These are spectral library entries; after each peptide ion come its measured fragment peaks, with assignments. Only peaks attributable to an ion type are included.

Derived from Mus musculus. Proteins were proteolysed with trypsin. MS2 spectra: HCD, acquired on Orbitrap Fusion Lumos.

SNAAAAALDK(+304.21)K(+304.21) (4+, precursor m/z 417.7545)
m/z 143.082 intensidad 242 "int. AA"
m/z 202.082 intensidad 318 "b2"
m/z 214.119 intensidad 365 "int. AAA"
m/z 229.118 intensidad 163 "int. LD"
m/z 273.120 intensidad 453 "b3"
m/z 305.215 intensidad 816 "intact tag"
m/z 327.130 intensidad 221 "b4-NH3"
m/z 344.157 intensidad 258 "b4"
m/z 398.167 intensidad 260 "b5-NH3"
m/z 415.194 intensidad 265 "b5"
m/z 442.315 intensidad 616 "y2^2"
m/z 451.321 intensidad 982 "y1"
m/z 468.222 intensidad 165 "b6-H2O"
m/z 469.204 intensidad 255 "b6-NH3"
m/z 486.232 intensidad 228 "b6"
m/z 499.829 intensidad 999 "y3^2"
m/z 548.337 intensidad 159 "int. DK(+304.21)"
m/z 556.371 intensidad 274 "y4^2"
Posterior probability: 0.99

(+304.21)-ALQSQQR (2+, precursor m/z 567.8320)
m/z 101.071 intensidad 216 "Imm-Q"
m/z 158.092 intensidad 169 "y1-NH3"
m/z 175.119 intensidad 999 "y1"
m/z 286.151 intensidad 406 "y2-NH3"
m/z 305.215 intensidad 194 "intact tag"
m/z 348.257 intensidad 215 "a1"
m/z 376.251 intensidad 727 "b1"
m/z 489.336 intensidad 689 "b2"
m/z 501.242 intensidad 175 "y4-NH3"
m/z 558.826 intensidad 200 "parent-H2O^2"
m/z 559.317 intensidad 277 "parent-NH3^2"
m/z 617.393 intensidad 900 "b3"
m/z 646.326 intensidad 225 "y5"
m/z 704.427 intensidad 438 "b4"
m/z 759.409 intensidad 515 "y6"
m/z 832.485 intensidad 421 "b5"
Posterior probability: 0.99